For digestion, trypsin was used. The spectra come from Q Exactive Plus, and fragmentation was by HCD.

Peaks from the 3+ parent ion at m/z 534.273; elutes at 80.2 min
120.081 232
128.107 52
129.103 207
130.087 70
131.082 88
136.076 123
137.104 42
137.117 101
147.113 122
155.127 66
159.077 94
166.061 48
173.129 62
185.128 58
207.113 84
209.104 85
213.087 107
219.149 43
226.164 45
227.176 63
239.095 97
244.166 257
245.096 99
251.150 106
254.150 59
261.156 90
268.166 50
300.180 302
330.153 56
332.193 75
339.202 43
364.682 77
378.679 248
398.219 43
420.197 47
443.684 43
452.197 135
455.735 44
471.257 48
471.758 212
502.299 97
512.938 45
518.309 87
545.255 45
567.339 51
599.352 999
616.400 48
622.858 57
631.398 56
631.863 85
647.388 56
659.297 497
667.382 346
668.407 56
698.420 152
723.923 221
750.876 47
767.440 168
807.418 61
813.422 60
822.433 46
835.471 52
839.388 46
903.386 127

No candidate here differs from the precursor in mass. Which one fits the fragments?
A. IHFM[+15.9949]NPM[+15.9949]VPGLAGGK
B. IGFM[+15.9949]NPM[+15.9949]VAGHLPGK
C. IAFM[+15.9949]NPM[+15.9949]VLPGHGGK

The answer is A.

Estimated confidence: high, 99%
Matched peaks: imm F at 120.081, y1-H2O at 129.103, y1-NH3 at 130.087, y3++ at 131.082, y1 at 147.113, internal-LA at 185.128, internal-PM[+15.9949] at 245.096, b2 at 251.150, internal-VPG at 254.150, y3 at 261.156, internal-PGL at 268.166, y7++ at 300.180, b5++ at 330.153, y4 at 332.193, internal-PGLA at 339.202, b6++ at 378.679, b3 at 398.219, b7-NH3++ at 443.684, b7++ at 452.197, y10++ at 471.758, y6 at 502.299, precursor-CH4SO+++ at 512.938, b4 at 545.255, y7 at 599.352, b5 at 659.297, y8 at 698.420, b7-CH4SO at 839.388, b7 at 903.386